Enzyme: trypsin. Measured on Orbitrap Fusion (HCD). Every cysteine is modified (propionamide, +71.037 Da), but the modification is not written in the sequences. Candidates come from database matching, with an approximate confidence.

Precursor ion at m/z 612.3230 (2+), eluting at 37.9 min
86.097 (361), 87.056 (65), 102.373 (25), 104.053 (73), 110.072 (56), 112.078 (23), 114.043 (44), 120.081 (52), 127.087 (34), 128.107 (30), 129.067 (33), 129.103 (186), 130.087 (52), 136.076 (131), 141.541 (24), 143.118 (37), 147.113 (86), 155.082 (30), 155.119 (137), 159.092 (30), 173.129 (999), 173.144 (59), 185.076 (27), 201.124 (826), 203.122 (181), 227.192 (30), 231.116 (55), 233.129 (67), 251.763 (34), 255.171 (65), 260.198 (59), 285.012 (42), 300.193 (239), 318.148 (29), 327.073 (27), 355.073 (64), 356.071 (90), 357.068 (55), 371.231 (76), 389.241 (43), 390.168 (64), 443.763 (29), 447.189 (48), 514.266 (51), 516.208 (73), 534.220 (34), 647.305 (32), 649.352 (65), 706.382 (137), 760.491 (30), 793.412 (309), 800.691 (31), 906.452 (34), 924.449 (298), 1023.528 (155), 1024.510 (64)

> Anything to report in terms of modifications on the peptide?
No, none.

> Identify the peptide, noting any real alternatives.
SLVMSGPYELK
Match confidence: very high

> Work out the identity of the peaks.
  86.097 imm L/I
  104.053 imm M
  127.087 int GP-CO
  129.103 y1-H2O
  130.087 y1-NH3
  136.076 imm Y
  147.113 y1
  155.082 int GP
  173.129 a2
  201.124 b2
  203.122 int VM-CO
  231.116 int VM
  260.198 y2
  300.193 b3
  318.148 int VMS
  371.231 y3-H2O
  389.241 y3
  390.168 int PYE
  447.189 int GPYE
  649.352 y5
  706.382 y6
  793.412 y7
  924.449 y8
  1023.528 y9

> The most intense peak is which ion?
m/z 173.129 is labelled a2, which refers to the first 2 residues (SL), charge 1+, minus CO.